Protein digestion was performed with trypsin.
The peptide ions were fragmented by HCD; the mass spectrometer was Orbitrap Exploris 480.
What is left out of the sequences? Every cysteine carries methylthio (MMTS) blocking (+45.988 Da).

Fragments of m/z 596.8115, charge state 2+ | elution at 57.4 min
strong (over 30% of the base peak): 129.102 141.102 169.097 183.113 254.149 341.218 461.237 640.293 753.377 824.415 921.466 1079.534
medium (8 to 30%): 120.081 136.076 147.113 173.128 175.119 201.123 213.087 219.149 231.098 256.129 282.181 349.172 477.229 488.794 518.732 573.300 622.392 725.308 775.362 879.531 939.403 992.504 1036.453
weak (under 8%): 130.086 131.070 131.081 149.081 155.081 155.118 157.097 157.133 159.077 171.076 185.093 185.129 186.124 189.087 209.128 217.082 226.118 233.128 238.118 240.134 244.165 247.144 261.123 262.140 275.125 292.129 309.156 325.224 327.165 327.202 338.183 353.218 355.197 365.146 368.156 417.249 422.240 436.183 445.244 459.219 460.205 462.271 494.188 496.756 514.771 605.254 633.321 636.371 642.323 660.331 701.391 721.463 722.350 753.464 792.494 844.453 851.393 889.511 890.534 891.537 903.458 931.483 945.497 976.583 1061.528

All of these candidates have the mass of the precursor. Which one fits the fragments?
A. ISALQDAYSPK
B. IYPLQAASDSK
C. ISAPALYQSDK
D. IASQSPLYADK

C, sequence ISAPALYQSDK. The b and y ions that match come to 8 for A, 4 for B, 15 for C and 7 for D.

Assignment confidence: 0.99
Ions assigned:
m/z 147.113: y1
m/z 262.140: y2
m/z 349.172: y3
m/z 477.229: y4
m/z 640.293: y5
m/z 753.377: y6
m/z 824.415: y7
m/z 921.466: y8
m/z 461.237: y8++
m/z 992.504: y9
m/z 496.756: y9++
m/z 1079.534: y10
m/z 201.123: b2
m/z 844.453: b8
m/z 931.483: b9
m/z 129.102: y1-H2O
m/z 130.086: y1-NH3
m/z 459.219: y4-H2O
m/z 460.205: y4-NH3
m/z 903.458: y8-H2O
m/z 1061.528: y10-H2O
m/z 183.113: b2-H2O
m/z 254.149: b3-H2O
m/z 422.240: b5-H2O
m/z 173.128: a2
m/z 244.165: a3
m/z 131.081: SA-CO internal
m/z 141.102: AP-CO internal
m/z 157.133: AL-CO internal
m/z 159.077: SA internal
m/z 169.097: AP internal
m/z 185.129: AL internal
m/z 238.118: SAP-H2O internal
m/z 240.134: APA internal
m/z 256.129: SAP internal
m/z 282.181: PAL internal
m/z 292.129: YQ internal
m/z 327.165: SAPA internal
m/z 353.218: APAL internal
m/z 445.244: PALY internal
m/z 494.188: YQSD internal
m/z 573.300: PALYQ internal
m/z 660.331: PALYQS internal
m/z 136.076: imm Y